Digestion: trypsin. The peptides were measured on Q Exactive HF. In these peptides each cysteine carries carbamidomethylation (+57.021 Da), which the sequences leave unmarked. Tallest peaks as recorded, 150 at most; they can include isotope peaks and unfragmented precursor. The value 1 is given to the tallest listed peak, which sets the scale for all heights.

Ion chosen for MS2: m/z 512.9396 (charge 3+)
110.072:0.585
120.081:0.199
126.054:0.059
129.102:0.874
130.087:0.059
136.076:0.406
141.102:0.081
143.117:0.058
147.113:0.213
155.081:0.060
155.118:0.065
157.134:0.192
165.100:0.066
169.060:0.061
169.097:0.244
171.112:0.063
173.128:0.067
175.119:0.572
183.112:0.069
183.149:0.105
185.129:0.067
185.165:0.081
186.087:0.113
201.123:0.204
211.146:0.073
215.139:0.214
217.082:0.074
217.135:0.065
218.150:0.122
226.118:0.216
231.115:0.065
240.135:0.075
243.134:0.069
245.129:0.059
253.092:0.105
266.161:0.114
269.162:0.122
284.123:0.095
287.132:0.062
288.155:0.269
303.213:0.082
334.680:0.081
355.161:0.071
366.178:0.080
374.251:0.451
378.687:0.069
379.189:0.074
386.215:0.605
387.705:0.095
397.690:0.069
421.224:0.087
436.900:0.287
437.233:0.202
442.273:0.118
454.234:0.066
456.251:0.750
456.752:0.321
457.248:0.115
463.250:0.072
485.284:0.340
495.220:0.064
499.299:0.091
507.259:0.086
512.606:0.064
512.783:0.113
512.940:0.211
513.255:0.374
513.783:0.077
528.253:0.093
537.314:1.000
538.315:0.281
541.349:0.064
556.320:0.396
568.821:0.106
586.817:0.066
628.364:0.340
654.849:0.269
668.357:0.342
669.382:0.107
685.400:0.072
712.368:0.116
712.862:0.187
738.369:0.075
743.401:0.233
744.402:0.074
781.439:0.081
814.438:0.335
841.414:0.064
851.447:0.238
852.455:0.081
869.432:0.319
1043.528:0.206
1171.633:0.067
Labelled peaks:
175.119: y1 +R
303.213: y2 +K
374.251: y3 +A
537.314: y4 +Y
269.162: y4 2+
668.357: y5 +M
334.680: y5 2+
781.439: y6 +L
1043.528: y8 +FD
1171.633: y9 +K
654.849: y10 2+ +H
436.900: y10 3+
712.368: y11 2+ +D
366.178: b3 +IDH
378.687: b6 2+ +KFD
851.447: b7-H2O
201.123: a2
507.259: p-NH3 3+
512.940: p 3+
528.253: DHKF internal
110.072: imm(H)
120.081: imm(F)
136.076: imm(Y)
437.233: y10 3+ isotope
538.315: y4 isotope
852.455: b7-H2O isotope
Peptide: IDHKFDLMYAKR, near certain
PTMs: none
Calculated monoisotopic mass: 1535.7919 Da
Precursor error: +3.3 ppm
Matched intensity: 38%
Backbone bonds with an ion: 10 of 11
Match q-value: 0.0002